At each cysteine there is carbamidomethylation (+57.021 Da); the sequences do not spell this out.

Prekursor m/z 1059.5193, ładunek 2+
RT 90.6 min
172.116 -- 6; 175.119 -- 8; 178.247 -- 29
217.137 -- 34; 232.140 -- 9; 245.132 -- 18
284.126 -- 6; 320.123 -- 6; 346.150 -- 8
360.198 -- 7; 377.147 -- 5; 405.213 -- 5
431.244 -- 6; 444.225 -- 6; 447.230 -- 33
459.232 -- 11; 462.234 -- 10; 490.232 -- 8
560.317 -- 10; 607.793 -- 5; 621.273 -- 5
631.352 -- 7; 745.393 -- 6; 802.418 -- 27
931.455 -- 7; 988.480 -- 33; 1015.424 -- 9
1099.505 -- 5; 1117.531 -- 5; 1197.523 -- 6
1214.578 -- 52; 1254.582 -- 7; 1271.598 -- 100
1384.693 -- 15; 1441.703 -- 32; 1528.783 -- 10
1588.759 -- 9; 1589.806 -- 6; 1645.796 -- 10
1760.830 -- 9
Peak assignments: 175.119 y1 | 232.140 y2 | 360.198 y3 | 447.230 y4 | 560.317 y5 | 631.352 y6 | 745.393 y7 | 802.418 y8 | 931.455 y9 | 988.480 y10 | 1117.531 y11 | 1214.578 y12 | 607.793 y12^2 | 1271.598 y13 | 1384.693 y14 | 1441.703 y15 | 1588.759 y16 | 1645.796 y17 | 1760.830 y18 | 245.132 b2 | 1099.505 y11-H2O | 1254.582 y13-NH3 | 217.137 a2 | 284.126 int GPE | 320.123 int DGF | 377.147 int DGFG
Interpretation: MILDGFGLGPEGEGNAISQGR (very high, 99%)
Modified residues: none; Calculated mass: 2117.0212 Da; Share of listed intensity explained: 79%; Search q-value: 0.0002; Cleavage: one end was not made by the enzyme

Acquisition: Origin (species): Moorella thermoacetica ATCC 39073. Experimental condition: strain: ATCC 39073. Peptides were produced with trypsin as the protease. For these measurements the instrument was Orbitrap Fusion Lumos and fragmentation was done by HCD.